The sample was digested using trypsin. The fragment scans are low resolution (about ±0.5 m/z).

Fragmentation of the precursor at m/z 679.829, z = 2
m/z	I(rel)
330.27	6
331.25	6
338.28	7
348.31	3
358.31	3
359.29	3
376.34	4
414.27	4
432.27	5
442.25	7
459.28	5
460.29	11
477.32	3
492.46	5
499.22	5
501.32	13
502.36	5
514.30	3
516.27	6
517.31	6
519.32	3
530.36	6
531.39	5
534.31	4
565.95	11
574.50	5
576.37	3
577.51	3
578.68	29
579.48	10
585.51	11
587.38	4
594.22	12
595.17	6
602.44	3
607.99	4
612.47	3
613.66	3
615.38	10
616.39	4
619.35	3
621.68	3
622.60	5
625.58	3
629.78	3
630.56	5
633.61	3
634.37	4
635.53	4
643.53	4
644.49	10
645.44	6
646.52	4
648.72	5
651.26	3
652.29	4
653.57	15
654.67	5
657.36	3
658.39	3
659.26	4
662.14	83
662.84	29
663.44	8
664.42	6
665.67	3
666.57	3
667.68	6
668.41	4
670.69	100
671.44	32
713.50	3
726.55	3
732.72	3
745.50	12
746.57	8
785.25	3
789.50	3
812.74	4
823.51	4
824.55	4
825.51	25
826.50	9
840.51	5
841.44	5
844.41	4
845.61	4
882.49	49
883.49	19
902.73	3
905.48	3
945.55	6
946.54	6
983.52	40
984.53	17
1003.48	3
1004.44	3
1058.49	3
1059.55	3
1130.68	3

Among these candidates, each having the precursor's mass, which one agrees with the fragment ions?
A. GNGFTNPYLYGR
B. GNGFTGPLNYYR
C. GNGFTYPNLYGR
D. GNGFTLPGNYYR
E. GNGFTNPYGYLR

B
Compare the matched b and y ions: 10 for A, 14 for B, 10 for C, 12 for D and 10 for E.

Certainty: 99%
Ion assignments: y2 338.28 | a4 348.31 | b4-H2O 358.31 | b5-H2O 459.28 | b5-NH3 460.29 | b5 477.32 | y3 501.32 | y3 M+1 502.36 | b6-H2O 516.27 | b6 534.31 | y9++ 565.95 | y10-H2O++ 585.51 | y10++ 594.22 | y4 615.38 | y4 M+1 616.39 | prec-H2O++ 670.69 | y6 825.51 | y6 M+1 826.50 | b9-H2O 840.51 | y7 882.49 | y7 M+1 883.49 | y8 983.52 | y8 M+1 984.53 | y9 1130.68